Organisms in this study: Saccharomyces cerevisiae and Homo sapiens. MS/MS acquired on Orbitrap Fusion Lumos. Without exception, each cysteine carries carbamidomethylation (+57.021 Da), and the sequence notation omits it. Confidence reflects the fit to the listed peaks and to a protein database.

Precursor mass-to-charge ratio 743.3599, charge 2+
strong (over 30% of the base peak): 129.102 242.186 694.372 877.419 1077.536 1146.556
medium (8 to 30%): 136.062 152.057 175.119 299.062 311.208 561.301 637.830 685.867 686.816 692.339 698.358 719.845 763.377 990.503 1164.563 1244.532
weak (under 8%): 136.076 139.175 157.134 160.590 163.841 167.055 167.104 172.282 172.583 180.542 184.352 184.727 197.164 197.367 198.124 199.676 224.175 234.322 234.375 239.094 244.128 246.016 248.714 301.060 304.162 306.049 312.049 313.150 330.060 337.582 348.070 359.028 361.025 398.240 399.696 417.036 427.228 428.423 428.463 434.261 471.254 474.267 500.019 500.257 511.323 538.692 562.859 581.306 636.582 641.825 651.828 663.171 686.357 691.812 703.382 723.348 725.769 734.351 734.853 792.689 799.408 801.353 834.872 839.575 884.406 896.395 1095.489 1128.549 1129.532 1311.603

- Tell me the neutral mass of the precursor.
  1484.705 Da, calculated as (m/z − 1.00728) × 2.

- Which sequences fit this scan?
  IKS[Phospho]SINAMSAVER
Reliability: fairly confident, 95%
Alternative assignments: -

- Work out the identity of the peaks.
  y1+ (175.119) | y2+ (304.162) | y4+ (474.267) | y5+ (561.301) | y6+ (692.339) | y7+ (763.377) | y8+ (877.419) | y9+ (990.503) | y10+ (1077.536) | y11+ (1244.532) | y12++ (686.816) | b2+ (242.186) | b6+ (723.348) | b12+ (1311.603) | y11-H3PO4+ (1146.556) | y12-H3PO4++ (637.830) | b2-H2O+ (224.175) | b3-H3PO4+ (311.208) | b4-H3PO4+ (398.240) | b5-H3PO4+ (511.323) | precursor-H3PO4++ (694.372) | precursor-H2O++ (734.351) | precursor-NH3++ (734.853)

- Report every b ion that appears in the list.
  b2, b6 and b12.

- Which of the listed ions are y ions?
  y1, y2, y4, y5, y6, y7, y8, y9, y10, y11 and y12.

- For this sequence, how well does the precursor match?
  The calculated m/z is 743.3602, so the error is -0.4 ppm.

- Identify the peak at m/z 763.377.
  What appears at m/z 763.377 is y7+, namely the last 7 residues (AMSAVER), charge 1+.